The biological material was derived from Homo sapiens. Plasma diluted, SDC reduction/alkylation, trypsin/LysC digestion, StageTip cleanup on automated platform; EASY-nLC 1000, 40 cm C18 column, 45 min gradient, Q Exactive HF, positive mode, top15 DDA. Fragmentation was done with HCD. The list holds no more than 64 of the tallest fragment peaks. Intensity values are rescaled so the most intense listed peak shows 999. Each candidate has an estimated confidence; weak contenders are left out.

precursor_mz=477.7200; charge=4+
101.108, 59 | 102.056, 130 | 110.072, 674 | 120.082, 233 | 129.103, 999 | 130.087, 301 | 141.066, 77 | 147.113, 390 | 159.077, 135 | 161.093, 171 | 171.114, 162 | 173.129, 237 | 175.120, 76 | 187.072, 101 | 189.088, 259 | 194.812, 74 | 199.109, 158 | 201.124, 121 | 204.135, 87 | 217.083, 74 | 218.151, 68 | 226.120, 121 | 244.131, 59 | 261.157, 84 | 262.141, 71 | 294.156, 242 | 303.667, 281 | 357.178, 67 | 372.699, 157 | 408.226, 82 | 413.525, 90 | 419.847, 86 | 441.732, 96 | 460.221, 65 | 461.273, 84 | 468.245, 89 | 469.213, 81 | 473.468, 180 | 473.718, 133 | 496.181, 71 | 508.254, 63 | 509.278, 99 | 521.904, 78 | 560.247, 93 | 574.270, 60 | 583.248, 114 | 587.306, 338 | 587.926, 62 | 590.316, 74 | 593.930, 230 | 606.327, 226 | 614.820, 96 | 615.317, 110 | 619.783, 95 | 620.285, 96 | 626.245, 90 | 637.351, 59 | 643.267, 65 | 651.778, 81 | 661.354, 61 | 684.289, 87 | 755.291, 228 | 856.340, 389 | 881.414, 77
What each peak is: 129.103 y1-H2O; 110.072 imm(H); 147.113 y1; 130.087 y1-NH3; 303.667 y5^2+; 120.082 imm(F); 593.930 y15^3+; 606.327 y5; 473.468 precursor-NH3^4+; 473.718 precursor-NH3^4+ iso1; 583.248 b10^2+; 509.278 y4; 620.285 y10^2+ iso1; 619.783 y10^2+; 560.247 y14^3+; 413.525 y10^3+; 261.157 y2; 408.226 y3; 651.778 b11^2+; 521.904 y13^3+; 496.181 int(HDQD); 643.267 b11-NH3^2+; 460.221 int(PTFN); 587.926 b15^3+; 244.131 y2-NH3; 101.108 a1
Call: KTDTSHHDQDHPTFNK - probable, 90%
Mods: none
Theoretical neutral mass: 1906.8558 Da
Precursor mass error: -2.6 ppm
Intensity explained: 51%
Cleavages seen: 10 of 15
Source protein: Alpha-1-antitrypsin (SERPINA1, P01009)
Location: 34-49
Organism: Homo sapiens
Stretches of unproven order: T4-H6, H7-D10